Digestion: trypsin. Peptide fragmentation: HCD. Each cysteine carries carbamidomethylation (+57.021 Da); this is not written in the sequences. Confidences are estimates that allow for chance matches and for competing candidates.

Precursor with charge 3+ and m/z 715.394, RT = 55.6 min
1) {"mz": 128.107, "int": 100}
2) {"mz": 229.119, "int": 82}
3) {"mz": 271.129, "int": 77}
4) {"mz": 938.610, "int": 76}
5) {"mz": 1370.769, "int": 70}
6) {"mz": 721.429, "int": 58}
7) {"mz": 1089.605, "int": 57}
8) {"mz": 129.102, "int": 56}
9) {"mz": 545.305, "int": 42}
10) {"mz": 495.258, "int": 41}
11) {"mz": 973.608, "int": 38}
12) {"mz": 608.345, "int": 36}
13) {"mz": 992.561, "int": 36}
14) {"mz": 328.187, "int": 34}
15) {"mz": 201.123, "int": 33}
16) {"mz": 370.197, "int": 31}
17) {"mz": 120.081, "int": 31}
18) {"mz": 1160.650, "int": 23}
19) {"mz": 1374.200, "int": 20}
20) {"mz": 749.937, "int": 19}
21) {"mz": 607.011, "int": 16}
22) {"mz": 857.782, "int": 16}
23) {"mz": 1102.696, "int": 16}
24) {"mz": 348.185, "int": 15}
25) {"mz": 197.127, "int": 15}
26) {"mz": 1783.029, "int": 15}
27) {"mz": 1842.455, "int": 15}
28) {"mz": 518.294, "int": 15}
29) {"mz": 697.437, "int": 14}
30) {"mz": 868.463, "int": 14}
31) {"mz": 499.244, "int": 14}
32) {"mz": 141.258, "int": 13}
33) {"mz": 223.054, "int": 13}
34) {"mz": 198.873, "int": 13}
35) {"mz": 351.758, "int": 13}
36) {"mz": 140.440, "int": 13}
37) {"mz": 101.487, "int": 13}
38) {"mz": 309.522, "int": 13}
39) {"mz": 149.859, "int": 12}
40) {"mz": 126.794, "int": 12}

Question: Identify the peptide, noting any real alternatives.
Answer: (ac)-LDVEFKPLAPDGVLLFSGGK
ID confidence: 0.99

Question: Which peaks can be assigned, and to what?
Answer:
| m/z | ion |
|---|---|
| 348.185 | y4 |
| 495.258 | y5 |
| 608.345 | y6 |
| 721.429 | y7 |
| 992.561 | y10 |
| 1089.605 | y11 |
| 545.305 | y11(2+) |
| 1160.650 | y12 |
| 1370.769 | y14 |
| 749.937 | y15(2+) |
| 271.129 | b2 |
| 370.197 | b3 |
| 499.244 | b4 |
| 129.102 | y1-18 |
| 128.107 | a1 |
| 201.123 | internal VE-28 |
| 229.119 | internal VE |
| 120.081 | immonium F |

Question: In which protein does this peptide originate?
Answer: Basement membrane-specific heparan sulfate proteoglycan core protein (HSPG2, P98160), residues 3953 to 3972.

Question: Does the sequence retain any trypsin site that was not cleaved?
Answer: None.

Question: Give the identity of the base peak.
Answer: The signal at m/z 128.107 corresponds to a1, namely the first residue (L), charge 1+, minus CO.

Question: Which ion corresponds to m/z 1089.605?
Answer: Assignment for m/z 1089.605: y11, i.e. the last 11 residues (PDGVLLFSGGK), charge 1+.